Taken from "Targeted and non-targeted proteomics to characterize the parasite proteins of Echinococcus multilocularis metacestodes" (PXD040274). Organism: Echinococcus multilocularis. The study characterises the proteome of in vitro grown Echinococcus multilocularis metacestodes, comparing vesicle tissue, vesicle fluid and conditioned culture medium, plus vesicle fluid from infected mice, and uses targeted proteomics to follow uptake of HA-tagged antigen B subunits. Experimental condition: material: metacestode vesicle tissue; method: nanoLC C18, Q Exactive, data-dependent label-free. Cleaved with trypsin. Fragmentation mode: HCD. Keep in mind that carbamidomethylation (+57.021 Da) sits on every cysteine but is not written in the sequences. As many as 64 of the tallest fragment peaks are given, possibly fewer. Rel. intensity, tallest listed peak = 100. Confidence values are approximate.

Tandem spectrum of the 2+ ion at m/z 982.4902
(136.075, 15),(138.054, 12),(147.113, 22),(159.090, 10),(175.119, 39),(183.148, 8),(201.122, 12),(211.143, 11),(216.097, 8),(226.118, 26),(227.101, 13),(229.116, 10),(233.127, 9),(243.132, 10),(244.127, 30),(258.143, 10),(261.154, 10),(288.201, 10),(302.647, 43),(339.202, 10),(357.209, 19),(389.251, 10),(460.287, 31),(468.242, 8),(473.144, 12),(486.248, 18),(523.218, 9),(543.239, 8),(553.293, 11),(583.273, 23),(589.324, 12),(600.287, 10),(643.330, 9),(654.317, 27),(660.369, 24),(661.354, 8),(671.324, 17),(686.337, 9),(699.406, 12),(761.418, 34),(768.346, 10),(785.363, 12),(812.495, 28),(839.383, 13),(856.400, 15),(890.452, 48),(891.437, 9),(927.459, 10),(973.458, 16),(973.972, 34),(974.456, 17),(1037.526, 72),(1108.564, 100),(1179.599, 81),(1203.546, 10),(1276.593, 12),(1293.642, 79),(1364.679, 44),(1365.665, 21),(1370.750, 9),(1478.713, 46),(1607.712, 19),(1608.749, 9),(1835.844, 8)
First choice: KDLENANAAFETAEATLR
Confidence: 0.99
Not ruled out: none close
Modifications: none
Formula: C83H134N24O31
Calculated monoisotopic mass: 1962.9647 Da
Precursor mass error: +0.6 ppm
Matched intensity: 74%
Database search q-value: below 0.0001
Protein: Paramyosin (EmuJ_000763300, A0A068YCY6)
Location: 88-105
Stretches of unproven order: none
Explained peaks: 175.12 y1 | 201.12 internal DL-CO | 226.12 b2-H2O | 227.10 b2-NH3 | 229.12 internal DL | 243.13 internal LE | 244.13 b2 | 288.20 y2 | 339.20 b3-H2O | 357.21 b3 | 389.25 y3 | 460.29 y4 | 468.24 b4-H2O | 486.25 b4 | 583.27 b5-NH3 | 589.32 y5 | 600.29 b5 | 643.33 y6-NH3 | 654.32 b6-NH3 | 660.37 y6 | 671.32 b6 | 761.42 y7 | 768.35 b7-NH3 | 785.36 b7 | 839.38 b8-NH3 | 856.40 b8 | 890.45 y8 | 927.46 b9 | 973.97 precursor-NH3²⁺ | 1037.53 y9 | 1108.56 y10 | 1179.60 y11 | 1203.55 b11 | 1276.59 y12-NH3 | 1293.64 y12 | 1364.68 y13 | 1478.71 y14 | 1835.84 y17